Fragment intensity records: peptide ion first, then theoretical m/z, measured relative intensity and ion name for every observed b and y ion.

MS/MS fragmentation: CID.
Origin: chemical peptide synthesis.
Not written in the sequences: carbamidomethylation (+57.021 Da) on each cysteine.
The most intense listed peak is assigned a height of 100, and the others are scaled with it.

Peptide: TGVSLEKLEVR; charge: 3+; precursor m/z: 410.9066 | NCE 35
159.08 10% b2
258.14 9% b3
274.19 7% y2
322.71 3% y5^2
345.18 2% b4
358.20 6% b7^2
387.23 5% y6^2
403.23 4% y3
443.77 9% y7^2
458.26 2% b5
479.27 2% b9^2
487.29 100% y8^2
516.31 3% y4
536.82 79% y9^2
565.33 48% y10^2
587.30 2% b6

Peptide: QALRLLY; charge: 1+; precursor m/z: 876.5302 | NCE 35
295.17 3% y2
313.19 8% b3
408.25 2% y3
469.29 36% b4
564.35 17% y4
582.37 27% b5
677.43 30% y5
695.46 100% b6
748.47 7% y6

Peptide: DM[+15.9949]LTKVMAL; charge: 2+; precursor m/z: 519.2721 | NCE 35
203.14 18% y2
263.07 10% b2
281.18 1% y5^2
331.70 4% y6^2
334.18 5% y3
376.15 7% b3
388.24 11% y7^2
418.21 6% b7^2
433.25 4% y4
453.72 100% b8^2
477.20 9% b4
561.34 7% y5
605.30 1% b5
662.39 15% y6
704.36 9% b6
775.47 21% y7
835.41 27% b7
906.44 25% b8

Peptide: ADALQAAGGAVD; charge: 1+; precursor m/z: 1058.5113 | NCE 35
489.23 2% y6
560.27 6% y7
570.29 6% b6
641.33 10% b7
688.33 5% y8
698.35 11% b8
755.37 12% b9
801.41 2% y9
826.41 60% b10
872.45 3% y10
925.47 100% b11

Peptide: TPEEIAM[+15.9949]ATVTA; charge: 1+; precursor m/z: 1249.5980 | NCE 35
570.28 5% b5
641.31 5% b6
788.35 8% b7
859.39 32% b8
960.43 24% b9
1059.50 100% b10
1160.55 37% b11